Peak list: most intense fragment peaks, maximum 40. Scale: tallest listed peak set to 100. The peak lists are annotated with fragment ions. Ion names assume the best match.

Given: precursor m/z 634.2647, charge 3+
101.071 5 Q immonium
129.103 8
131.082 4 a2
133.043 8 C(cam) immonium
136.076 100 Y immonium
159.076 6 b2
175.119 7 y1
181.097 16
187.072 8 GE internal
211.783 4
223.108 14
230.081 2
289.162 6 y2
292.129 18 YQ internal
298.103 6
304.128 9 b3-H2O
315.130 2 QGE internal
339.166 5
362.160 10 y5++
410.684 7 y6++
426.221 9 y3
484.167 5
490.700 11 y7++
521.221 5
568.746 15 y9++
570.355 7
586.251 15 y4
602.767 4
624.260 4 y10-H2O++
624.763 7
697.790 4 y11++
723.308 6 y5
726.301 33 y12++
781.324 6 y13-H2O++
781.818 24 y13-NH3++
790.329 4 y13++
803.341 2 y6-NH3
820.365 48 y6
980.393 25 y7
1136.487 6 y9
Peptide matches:
1. ASYQGEEGVC(cam)PHC(cam)HNR (0.99)
Formula: C76H113N27O27S2
Error: -0.9 ppm
Bonds covered: 12 of 15
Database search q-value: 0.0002
Protein: NADPH-dependent FMN reductase (CD630_36370, Q181N8)
Taxon: Clostridioides difficile
Residues whose order the peaks leave open: A1-S2, G8-V9

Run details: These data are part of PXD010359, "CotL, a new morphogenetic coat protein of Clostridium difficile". Biological source: Clostridioides difficile 630. The sample: strain: 630; material: spores; extract: total spore proteins, urea 8 M. Enzyme used for proteolysis: trypsin. Which instrument and fragmentation? Q Exactive HF and HCD.